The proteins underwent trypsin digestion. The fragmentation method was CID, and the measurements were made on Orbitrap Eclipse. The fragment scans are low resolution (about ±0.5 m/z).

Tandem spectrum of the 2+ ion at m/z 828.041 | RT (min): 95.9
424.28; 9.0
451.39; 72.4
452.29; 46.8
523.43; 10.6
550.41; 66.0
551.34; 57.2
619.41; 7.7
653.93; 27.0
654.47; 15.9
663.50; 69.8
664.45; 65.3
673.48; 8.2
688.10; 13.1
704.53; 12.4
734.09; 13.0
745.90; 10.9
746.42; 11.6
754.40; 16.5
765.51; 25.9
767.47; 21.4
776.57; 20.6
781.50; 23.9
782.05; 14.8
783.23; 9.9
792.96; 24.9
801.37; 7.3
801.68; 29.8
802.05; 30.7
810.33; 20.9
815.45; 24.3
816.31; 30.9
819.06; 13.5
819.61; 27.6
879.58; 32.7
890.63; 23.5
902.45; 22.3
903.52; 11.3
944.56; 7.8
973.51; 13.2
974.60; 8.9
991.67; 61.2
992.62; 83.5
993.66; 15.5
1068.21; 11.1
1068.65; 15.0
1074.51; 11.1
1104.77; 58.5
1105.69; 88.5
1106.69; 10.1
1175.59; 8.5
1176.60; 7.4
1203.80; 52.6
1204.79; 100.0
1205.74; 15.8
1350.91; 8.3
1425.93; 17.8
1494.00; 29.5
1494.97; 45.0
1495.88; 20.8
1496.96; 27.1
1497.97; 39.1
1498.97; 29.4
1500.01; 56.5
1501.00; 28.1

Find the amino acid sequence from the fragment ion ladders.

The precursor has m/z 828.041 and charge 2+, which gives a neutral mass of 1654.067 Da.

y ions in order from the C-terminus, measured from water plus a proton (19.018):
y1 451.39: +432.37 = K(+304.21)
y2 550.41: +99.02 = V
y3 663.50: +113.09 = L/I
y4 776.57: +113.07 = L/I
y5 890.63: +114.06 = N
y6 991.67: +101.04 = T
y7 1104.77: +113.10 = L/I
y8 1203.80: +99.03 = V
Remainder from the last y ion to MH+: 451.27 = F with the terminal +304.21

b ladder, read from the N-terminal end, beginning with a proton (1.007):
b 765.51: +764.50 = a gap, not read here
b 879.58: +114.07 = N
b 992.62: +113.04 = L/I
b 1105.69: +113.07 = L/I
b 1204.79: +99.10 = V
End of the b ladder to MH+ - H2O: 432.27 = K(+304.21)

The match is the peptide (tmtpro)-FVITNIIVK(tmtpro). Its calculated mass is 1654.068 Da. Caveat: nothing in these steps tells L from I.

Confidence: confident
Fragment ions:
- 424.28: a1
- 451.39: y1
- 523.43: a2
- 550.41: y2
- 663.50: y3
- 765.51: b4
- 776.57: y4
- 819.06: prec-H2O(2+)
- 879.58: b5
- 890.63: y5
- 991.67: y6
- 992.62: b6
- 993.66: b6 iso1
- 1104.77: y7
- 1105.69: b7
- 1106.69: b7 iso1
- 1203.80: y8
- 1204.79: b8
- 1205.74: b8 iso1